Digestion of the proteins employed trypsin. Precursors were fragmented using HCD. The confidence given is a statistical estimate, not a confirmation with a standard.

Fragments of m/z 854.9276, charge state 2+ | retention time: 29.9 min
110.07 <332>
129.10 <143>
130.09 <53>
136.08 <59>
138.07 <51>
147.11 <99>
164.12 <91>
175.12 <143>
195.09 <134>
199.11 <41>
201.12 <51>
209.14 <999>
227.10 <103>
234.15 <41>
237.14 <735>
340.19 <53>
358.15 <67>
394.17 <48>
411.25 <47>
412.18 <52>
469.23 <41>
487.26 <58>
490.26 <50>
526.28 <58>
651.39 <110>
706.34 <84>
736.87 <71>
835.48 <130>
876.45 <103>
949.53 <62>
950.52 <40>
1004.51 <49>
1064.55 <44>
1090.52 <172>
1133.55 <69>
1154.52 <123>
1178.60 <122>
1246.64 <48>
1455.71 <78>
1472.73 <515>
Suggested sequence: HVPEIEQGLSEAANSK
Assignment confidence: 0.99
Other candidates: n/a
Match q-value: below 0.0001
Peak identities:
  209.14 a2
  237.14 b2
  1472.73 y14
  110.07 Imm-H
  129.10 y1-H2O
  227.10 int PE
  876.45 y9
  147.11 y1
  706.34 y7
  1455.71 y14-NH3
  736.87 y14^2
  1133.55 y11
  340.19 int PEI
  130.09 y1-NH3
  201.12 int LS
  490.26 y5
  1004.51 y10
  1246.64 y12
  469.23 int PEIE
  199.11 int PE-CO
  234.15 y2